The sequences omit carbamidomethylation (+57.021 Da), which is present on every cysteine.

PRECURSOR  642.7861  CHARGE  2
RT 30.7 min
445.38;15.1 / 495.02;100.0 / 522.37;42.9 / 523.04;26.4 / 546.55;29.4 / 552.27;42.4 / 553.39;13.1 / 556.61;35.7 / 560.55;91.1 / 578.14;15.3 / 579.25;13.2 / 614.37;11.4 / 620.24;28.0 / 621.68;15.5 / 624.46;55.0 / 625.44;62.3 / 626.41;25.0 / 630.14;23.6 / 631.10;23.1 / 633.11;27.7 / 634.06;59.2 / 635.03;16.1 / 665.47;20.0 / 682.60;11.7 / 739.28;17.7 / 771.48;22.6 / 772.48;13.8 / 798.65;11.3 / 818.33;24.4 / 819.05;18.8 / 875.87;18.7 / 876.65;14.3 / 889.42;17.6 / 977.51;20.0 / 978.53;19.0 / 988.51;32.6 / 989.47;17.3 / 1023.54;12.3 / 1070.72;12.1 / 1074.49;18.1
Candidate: CTENDIRVMF
Match confidence: 98%
Mods: only the fixed ones | Chemical formula: C53H85N15O18S2 | Precursor mass error: -4.8 ppm | Intensity explained: 40% | Backbone bonds with an ion: 6 of 9 | Species: Homo sapiens | Observed mass: 1283.558 Da | Cleavage: one end was not made by the enzyme | Order taken from the database: C1-T2, E3-D5
Marked peaks:
552.27	y4
665.47	y5
1023.54	y8
620.24	b5
889.42	b7
988.51	b8
495.02	b8²⁺
560.55	b9²⁺
634.06	precursor-H2O²⁺
553.39	y4 iso1
989.47	b8 iso1

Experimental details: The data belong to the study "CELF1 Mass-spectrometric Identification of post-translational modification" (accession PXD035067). The sample originates from Homo sapiens. The sample: strain: MCF-10A; material: cells, GFP-CELF1 immunoprecipitate gel band; genotype: overexpression of GFP-tagged wild-type CELF1; extract: trypsin digest. Protein cleavage by trypsin. Spectra from Orbitrap Fusion Lumos, fragmentation method CID. Fragments were measured at unit resolution, so match them within 0.5 m/z.